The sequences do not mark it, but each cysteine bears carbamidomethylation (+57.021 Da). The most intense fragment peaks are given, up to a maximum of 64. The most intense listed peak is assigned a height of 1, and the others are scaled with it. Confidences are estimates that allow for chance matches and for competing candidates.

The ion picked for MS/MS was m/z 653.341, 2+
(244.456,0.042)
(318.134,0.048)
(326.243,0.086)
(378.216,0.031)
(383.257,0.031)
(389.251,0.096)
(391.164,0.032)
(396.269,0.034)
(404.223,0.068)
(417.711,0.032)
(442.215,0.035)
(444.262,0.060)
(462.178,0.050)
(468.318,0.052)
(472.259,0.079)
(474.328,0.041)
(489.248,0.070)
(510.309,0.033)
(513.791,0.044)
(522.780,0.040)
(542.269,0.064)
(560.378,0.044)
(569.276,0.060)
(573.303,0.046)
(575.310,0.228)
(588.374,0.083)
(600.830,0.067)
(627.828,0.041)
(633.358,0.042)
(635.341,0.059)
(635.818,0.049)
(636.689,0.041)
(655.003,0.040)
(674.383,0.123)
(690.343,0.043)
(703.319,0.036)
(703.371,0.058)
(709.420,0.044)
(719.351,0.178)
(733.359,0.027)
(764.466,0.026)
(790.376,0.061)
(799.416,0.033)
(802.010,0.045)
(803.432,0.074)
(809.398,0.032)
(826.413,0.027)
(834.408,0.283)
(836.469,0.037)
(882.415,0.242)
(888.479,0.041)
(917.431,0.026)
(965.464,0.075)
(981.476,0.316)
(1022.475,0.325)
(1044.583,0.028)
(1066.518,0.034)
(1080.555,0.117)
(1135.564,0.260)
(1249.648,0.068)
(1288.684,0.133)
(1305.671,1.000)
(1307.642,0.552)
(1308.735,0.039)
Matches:
1. GLLGMCVGEK[hydroxyisobutyryl]R (90%)
Modified residues: hydroxyisobutyrylation on K10 | Elemental formula: C54H96N16O17S2 | Matched intensity: 41% | Cleavages seen: 7 of 10 | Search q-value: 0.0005 | Protein's organism: Mus musculus | Precursor neutral mass: 1304.667 Da
Interpreted peaks: [(1305.671, "parent"), (1022.475, "y8"), (834.408, "y6"), (1135.564, "y9"), (575.310, "y4"), (674.383, "y5"), (389.251, "y2"), (472.259, "b5"), (965.464, "y7"), (444.262, "a5"), (417.711, "y6++"), (917.431, "b9")]

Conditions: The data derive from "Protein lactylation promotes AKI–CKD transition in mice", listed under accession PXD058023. Sample organism: Mus musculus. Sample conditions: material: kidney. Enzymatic digestion was performed using trypsin. For these measurements the instrument was timsTOF Pro. Note that fragments of known charge are reported as if singly charged.